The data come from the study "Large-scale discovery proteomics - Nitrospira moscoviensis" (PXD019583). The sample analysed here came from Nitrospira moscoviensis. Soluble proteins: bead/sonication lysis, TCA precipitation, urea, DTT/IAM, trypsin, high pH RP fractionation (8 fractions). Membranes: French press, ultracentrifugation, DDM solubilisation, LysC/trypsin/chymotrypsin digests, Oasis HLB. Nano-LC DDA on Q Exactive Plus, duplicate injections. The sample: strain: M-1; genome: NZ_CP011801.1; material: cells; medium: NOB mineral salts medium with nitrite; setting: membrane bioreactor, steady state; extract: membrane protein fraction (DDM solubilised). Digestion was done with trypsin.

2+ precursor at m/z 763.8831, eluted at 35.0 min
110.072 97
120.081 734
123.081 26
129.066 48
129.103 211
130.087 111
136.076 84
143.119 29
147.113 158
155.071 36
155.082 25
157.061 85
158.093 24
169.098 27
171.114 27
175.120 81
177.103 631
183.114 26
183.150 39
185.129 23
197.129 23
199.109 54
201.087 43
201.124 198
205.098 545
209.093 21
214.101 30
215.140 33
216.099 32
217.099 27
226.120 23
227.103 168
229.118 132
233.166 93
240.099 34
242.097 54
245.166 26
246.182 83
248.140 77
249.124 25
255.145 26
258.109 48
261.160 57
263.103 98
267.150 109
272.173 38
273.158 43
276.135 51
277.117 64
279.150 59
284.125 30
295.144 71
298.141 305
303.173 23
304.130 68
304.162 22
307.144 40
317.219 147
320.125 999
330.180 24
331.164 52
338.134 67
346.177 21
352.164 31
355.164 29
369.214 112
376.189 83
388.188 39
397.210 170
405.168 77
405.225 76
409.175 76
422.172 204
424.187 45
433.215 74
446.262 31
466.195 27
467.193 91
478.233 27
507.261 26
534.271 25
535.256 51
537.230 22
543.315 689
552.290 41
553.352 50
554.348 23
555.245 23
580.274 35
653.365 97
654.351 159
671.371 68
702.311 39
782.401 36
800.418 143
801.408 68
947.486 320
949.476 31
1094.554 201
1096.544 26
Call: GFDLFFEQPEAVK
Confidence: 99%
Elemental formula: C73H103N15O21; Matched intensity: 73%; Backbone bonds with an ion: 11 of 12; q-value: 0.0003; From protein: Lipoprotein (NITMOv2_1474, A0A0K2GAC5); Species: Nitrospira moscoviensis; Neutral mass: 1525.752 Da; Residues whose order the peaks leave open: G1-F2
Annotated peaks: 320.125 is b3, 120.081 is immonium F, 543.315 is y5, 177.103 is a2, 205.098 is b2, 947.486 is y8, 298.141 is PEA internal, 129.103 is y1-H2O, 1094.554 is y9, 201.124 is DL-CO internal, 397.210 is PEAV internal, 227.103 is PE internal, 654.351 is y6-NH3, 147.113 is y1, 317.219 is y3, 800.418 is y7, 229.118 is DL internal, 130.087 is y1-NH3, 267.150 is FF-CO internal, 263.103 is FD internal, 653.365 is y6-H2O, 233.166 is LF-CO internal, 376.189 is FDL internal, 246.182 is y2, 295.144 is FF internal, 671.371 is y6, 277.117 is FE internal, 261.160 is LF internal, 199.109 is PE-CO internal, 258.109 is EQ internal, 424.187 is FFE internal, 201.087 is EA internal, 782.401 is y7-H2O, 580.274 is b5, 240.099 is EQ-H2O internal, 446.262 is y4, 143.119 is AV-CO internal, 355.164 is EQP internal, 171.114 is AV internal, 249.124 is FE-CO internal, 226.120 is QP internal, 209.093 is PE-H2O internal